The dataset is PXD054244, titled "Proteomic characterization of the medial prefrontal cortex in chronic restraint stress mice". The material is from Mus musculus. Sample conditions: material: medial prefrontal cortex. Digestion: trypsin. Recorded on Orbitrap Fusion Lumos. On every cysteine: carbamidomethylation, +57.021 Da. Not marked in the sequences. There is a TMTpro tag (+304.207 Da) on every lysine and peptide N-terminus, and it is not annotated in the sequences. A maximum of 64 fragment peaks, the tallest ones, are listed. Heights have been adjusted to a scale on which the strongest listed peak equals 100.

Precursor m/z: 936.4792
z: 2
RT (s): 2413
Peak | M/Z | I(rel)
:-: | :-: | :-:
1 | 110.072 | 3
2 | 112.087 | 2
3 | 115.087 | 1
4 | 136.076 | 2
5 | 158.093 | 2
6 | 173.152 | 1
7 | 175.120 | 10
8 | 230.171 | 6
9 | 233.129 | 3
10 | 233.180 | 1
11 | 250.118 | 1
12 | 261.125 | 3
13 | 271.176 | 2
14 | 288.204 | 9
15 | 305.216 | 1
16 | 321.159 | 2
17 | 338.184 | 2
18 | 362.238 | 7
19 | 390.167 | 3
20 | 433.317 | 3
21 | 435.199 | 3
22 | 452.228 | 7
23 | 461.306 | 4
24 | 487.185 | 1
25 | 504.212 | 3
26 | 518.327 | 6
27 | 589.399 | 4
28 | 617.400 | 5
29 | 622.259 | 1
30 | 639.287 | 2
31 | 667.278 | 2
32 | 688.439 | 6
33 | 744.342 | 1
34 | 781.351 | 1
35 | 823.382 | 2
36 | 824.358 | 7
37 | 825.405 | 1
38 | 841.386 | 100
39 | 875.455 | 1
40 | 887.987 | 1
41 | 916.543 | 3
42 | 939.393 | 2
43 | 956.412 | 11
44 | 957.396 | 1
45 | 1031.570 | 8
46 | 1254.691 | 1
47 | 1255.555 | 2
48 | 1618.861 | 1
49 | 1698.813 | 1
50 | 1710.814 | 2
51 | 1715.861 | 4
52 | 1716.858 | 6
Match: GVGVALDDPYENYR (prob. 99%)
Mods: only the fixed ones
Intensity explained: 81%
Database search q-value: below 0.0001
Protein match: Calcium homeostasis endoplasmic reticulum protein (Cherp, Q8CGZ0)
Residues: 894-907
Taxon: Mus musculus
Measured neutral mass: 1870.944 Da
Order not shown by the fragments: L6-D7, Y10-E11
What each peak is: 175.12 is y1; 338.18 is y2; 452.23 is y3; 744.34 is y5; 841.39 is y6; 956.41 is y7; 1255.56 is y10; 362.24 is b1; 461.31 is b2; 518.33 is b3; 617.40 is b4; 688.44 is b5; 916.54 is b7; 1031.57 is b8; 158.09 is y1-NH3; 321.16 is y2-NH3; 435.20 is y3-NH3; 823.38 is y6-H2O; 824.36 is y6-NH3; 939.39 is y7-NH3; 433.32 is a2; 589.40 is a4; 233.13 is internal PY-CO; 261.13 is internal PY; 390.17 is internal PYE; 504.21 is internal PYEN; 667.28 is internal PYENY; 112.09 is imm(R-NH3); 136.08 is imm(Y); 305.22 is tag ion